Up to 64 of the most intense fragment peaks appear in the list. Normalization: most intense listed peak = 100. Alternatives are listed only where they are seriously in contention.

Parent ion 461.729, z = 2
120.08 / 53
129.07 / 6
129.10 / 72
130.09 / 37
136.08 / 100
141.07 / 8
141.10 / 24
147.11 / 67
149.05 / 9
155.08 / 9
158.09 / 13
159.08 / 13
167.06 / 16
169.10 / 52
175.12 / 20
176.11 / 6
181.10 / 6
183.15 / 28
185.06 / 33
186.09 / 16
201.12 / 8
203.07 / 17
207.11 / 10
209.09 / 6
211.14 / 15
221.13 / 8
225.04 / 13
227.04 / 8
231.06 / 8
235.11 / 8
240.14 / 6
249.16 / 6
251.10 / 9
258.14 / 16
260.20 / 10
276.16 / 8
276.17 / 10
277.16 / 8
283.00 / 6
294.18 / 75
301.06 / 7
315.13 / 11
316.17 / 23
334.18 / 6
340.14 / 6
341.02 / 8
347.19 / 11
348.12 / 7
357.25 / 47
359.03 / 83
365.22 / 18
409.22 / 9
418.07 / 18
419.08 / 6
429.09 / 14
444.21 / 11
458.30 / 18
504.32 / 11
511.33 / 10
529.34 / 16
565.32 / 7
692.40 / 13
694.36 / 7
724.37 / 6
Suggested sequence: DDYATPIK 99%
Matched intensity: 34% | Bonds covered: 6 of 7
Labelled peaks: 147.11 -> y1, 260.20 -> y2, 357.25 -> y3, 458.30 -> y4, 529.34 -> y5, 692.40 -> y6, 231.06 -> b2, 129.10 -> y1-18, 130.09 -> y1-17, 511.33 -> y5-18, 203.07 -> a2, 136.08 -> imm Y

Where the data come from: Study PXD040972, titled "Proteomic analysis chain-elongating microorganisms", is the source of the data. Sample conditions: organism: Clostridium kluyveri-dominated enrichment culture; material: cell pellet; medium: mineral medium. Digestion was done with trypsin. Run on Q Exactive, fragmented with HCD.